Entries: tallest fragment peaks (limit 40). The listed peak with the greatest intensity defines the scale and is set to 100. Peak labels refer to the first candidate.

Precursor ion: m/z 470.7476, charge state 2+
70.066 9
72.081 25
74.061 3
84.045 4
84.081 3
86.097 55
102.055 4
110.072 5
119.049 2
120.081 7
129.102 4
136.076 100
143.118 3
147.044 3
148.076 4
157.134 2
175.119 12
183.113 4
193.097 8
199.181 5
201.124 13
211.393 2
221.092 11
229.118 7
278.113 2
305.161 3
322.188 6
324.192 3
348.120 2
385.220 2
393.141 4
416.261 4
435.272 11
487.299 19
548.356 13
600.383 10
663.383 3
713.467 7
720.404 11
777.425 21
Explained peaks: L/I immonium (86.097), F immonium (120.081), Y immonium (136.076), y_1 (175.119), a_2 (193.097), b_2 (221.092), b_3 (278.113), y_2-NH3 (305.161), y_2 (322.188), b_4 (393.141), y_3 (435.272), y_4 (548.356), y_5 (663.383), y_6 (720.404), y_7 (777.425)
Best candidate: YGGDIIFR
Estimated probability: 99%
Molecular formula: C44H65N11O12; Mass error: -0.8 ppm; Intensity explained: 64%; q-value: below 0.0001; Protein match: Thioesterase (H16_A3190, Q0K6V6); Position in protein: 95-102; Species: Cupriavidus necator; Neutral mass: 939.481 Da; Order not fixed by the main ion series: none
Apparently also in the isolation window: EVLIALQR/2 at m/z 471.29, with b_2 (229.118), y_3 (416.261), y_4 (487.299), y_5 (600.383), y_6 (713.467)

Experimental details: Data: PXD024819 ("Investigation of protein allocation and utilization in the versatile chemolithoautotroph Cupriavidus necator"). The material is from Cupriavidus necator H16. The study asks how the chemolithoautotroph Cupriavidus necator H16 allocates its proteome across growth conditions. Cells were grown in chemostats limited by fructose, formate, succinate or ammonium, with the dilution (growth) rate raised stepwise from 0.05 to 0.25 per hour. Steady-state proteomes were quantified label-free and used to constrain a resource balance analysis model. Cleaved with trypsin. Fragmentation was carried out by HCD, with Q Exactive HF as the instrument.